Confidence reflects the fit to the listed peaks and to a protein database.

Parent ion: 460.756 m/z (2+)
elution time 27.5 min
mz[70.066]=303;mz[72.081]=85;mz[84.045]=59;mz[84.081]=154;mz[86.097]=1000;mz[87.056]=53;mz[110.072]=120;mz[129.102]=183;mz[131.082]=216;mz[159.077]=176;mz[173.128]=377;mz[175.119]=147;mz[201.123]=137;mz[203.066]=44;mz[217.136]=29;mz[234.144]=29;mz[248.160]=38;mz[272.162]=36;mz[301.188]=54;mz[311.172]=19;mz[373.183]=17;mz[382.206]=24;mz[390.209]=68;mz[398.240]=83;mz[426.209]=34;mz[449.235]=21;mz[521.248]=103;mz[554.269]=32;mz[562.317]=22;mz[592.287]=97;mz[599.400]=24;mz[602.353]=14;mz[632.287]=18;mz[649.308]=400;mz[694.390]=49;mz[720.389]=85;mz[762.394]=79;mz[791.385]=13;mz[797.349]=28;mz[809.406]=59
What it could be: {"SLSALNTSK": "95%"}
Modified residues: none; Theoretical neutral mass: 919.4975 Da; Matched intensity: 46%; Cleavages seen: 4 of 8; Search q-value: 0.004; Protein: Zinc finger protein 654 (Znf654, Q9DAU9); Order not shown by the fragments: S1-L2, S3-A4, N6-T7, S8-K9
Annotation: 86.097 [immonium L/I], 173.128 [a2], 129.102 [y1-H2O], 84.081 [immonium K-NH3], 201.123 [b2], 720.389 [y7], 87.056 [immonium N], 234.144 [y2], 562.317 [y5], 449.235 [y4]
Probable co-eluting peptide: SALGAMSQR, charge 2, m/z 460.73; its peaks: 159.077 [b2], 175.119 [y1], 272.162 [b3], 390.209 [y3], 521.248 [y4], 592.287 [y5], 649.308 [y6], 762.394 [y7]

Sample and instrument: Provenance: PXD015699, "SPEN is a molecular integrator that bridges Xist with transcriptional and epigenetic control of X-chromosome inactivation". Biological source: Mus musculus. The sample: material: nuclear extract; extract: GFP-trap immunoprecipitate. Enzyme: trypsin. Measured on Q Exactive HF-X (HCD).